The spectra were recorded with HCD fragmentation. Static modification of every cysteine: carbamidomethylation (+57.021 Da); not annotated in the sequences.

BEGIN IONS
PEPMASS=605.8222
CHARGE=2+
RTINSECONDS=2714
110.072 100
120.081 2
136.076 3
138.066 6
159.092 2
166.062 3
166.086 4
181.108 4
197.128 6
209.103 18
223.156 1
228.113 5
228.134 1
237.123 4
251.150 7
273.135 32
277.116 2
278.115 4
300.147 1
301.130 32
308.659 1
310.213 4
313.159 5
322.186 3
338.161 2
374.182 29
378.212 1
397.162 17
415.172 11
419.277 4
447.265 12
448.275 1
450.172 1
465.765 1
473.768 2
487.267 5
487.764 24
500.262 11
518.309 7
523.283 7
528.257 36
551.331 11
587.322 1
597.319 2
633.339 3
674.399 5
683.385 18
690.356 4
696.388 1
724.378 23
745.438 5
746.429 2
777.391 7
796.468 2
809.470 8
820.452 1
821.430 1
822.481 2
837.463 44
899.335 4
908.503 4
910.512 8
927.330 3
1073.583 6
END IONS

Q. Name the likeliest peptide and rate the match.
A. HYNIPVIHAF
Estimated confidence: 0.99

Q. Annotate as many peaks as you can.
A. 110.072 is immonium H, 837.463 is b7, 528.257 is b4, 301.130 is b2, 273.135 is a2, 374.182 is y3, 487.764 is b8^2+, 724.378 is b6, 209.103 is int. HA, 683.385 is y6, 397.162 is b3-18, 415.172 is b3, 500.262 is a4, 809.470 is a7, 910.512 is y8, 518.309 is int. PVIHA, 251.150 is int. IH, 523.283 is b9^2+, 197.128 is int. PV, 1073.583 is y9, 313.159 is b5^2+, 487.267 is y4, 181.108 is int. HA-28, 278.115 is int. YN, 310.213 is int. IPV, 237.123 is y2, 166.086 is y1, 322.186 is int. IHA, 136.076 is immonium Y, 120.081 is immonium F, 796.468 is y7, 228.134 is int. NI, 696.388 is a6, 223.156 is int. IH-28

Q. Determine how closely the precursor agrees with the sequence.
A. The mass error is +0.3 ppm, as the calculated m/z is 605.8220.